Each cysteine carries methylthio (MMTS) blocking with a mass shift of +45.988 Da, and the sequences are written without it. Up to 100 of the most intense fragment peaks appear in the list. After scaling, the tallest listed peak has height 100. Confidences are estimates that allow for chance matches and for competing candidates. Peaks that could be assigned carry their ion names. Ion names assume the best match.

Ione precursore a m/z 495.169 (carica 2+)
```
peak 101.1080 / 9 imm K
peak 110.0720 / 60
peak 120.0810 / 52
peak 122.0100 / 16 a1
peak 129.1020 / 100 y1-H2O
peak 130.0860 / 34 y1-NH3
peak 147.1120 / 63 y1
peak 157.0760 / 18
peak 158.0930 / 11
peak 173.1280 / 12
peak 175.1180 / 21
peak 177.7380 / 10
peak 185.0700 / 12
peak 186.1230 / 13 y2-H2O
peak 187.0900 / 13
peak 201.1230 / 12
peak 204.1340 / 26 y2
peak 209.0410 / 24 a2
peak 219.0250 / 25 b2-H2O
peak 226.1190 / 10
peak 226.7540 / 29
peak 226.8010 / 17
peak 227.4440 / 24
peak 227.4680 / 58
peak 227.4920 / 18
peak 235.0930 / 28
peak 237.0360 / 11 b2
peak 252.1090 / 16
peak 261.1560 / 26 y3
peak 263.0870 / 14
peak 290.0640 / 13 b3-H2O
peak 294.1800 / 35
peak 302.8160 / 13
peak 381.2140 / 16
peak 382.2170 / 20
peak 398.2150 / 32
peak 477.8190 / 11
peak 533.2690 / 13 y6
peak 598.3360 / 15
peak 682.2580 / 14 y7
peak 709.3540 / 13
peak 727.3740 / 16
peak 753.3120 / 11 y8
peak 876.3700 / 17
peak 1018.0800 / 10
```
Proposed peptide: CSACSGQGGK - 0.99
Modifications: only the fixed ones; Formula: C34H60N12O14S4; Bonds covered: 6 of 9; From protein: DnaJ homolog subfamily A member 2 (DNAJA2, O60884); Protein positions: 143-152; Organism: Homo sapiens; Neutral mass: 988.323 Da; Cleavage: one end was not made by the enzyme; Order taken from the database: C1-S2, S5-Q7

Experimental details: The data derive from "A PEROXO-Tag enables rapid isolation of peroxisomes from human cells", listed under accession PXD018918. The biological source of the sample is Homo sapiens. Experimental condition: strain: HEK293T; material: whole-cell lysate; extract: none (whole-cell digest); pool: Control-PEROXO and HA-PEROXO cells combined, high pH fractionated. The protease here was trypsin. MS instrument: Q Exactive HF-X.